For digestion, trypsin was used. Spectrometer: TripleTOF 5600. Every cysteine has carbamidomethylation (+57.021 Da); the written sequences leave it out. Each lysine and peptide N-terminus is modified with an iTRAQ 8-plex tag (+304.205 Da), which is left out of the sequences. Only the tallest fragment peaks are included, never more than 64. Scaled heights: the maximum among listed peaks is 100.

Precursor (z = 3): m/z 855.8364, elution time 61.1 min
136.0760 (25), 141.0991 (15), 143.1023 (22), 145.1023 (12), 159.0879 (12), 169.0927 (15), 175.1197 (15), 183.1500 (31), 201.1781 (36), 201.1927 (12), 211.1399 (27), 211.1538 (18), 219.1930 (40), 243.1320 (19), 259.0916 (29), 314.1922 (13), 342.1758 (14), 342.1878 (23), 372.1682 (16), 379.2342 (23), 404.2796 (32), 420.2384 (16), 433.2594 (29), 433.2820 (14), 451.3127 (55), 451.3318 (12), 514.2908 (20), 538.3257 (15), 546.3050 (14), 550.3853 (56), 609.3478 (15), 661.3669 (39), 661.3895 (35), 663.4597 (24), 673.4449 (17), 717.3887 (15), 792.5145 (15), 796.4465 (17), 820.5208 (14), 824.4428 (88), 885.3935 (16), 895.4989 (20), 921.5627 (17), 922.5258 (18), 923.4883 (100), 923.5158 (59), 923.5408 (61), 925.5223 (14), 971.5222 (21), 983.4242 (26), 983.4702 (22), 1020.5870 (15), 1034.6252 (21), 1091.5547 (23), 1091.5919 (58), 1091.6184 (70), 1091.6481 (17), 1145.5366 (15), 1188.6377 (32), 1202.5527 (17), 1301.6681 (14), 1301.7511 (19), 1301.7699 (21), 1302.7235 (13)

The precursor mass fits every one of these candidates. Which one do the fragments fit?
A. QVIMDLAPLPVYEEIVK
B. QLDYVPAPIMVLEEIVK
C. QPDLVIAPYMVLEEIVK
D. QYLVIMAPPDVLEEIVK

Result: B, QLDYVPAPIMVLEEIVK.

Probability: 0.99
Peak identities: immonium Y at 136.0760; int. PAPI at 379.2342; y1 at 451.3127; y2 at 550.3853; b3 at 661.3895; y3 at 663.4597; y4 at 792.5145; a4 at 796.4465; b4 at 824.4428; y5 at 921.5627; b5 at 923.5158; b6 at 1020.5870; y6 at 1034.6252; b7 at 1091.5919; b8 at 1188.6377; b9 at 1301.7511